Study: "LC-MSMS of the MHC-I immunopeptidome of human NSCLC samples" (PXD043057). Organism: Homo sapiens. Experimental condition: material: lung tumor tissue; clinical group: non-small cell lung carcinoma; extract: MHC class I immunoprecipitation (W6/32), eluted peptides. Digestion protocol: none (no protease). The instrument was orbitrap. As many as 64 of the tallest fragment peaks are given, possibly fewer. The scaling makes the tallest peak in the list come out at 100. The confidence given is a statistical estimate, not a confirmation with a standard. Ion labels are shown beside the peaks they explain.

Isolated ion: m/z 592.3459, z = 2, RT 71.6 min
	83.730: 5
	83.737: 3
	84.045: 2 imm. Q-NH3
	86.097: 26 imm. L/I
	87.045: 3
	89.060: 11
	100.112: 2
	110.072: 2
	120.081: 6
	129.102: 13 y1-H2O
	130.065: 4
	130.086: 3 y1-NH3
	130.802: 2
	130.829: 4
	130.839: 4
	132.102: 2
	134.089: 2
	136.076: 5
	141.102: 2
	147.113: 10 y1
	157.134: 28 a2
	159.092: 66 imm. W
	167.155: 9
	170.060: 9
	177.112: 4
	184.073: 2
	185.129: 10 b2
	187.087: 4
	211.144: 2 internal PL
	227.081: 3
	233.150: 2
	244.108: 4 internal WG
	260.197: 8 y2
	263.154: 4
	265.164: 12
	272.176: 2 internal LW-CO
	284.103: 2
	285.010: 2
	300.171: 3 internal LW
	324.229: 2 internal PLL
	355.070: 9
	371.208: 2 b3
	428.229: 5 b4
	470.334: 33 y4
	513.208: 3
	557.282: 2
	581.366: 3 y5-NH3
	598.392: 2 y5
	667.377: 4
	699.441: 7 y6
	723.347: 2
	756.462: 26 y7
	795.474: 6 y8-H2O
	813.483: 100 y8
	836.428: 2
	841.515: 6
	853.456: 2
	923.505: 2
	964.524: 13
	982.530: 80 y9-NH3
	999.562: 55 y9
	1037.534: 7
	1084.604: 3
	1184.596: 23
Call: ALWGGTQPLLK - 99%
Monoisotopic mass: 1182.6761 Da
Precursor mass error: +1.0 ppm
Share of listed intensity explained: 73%
Bonds covered: 8 of 10
Protein match: Transmembrane protein 234 (TMEM234, Q8WY98)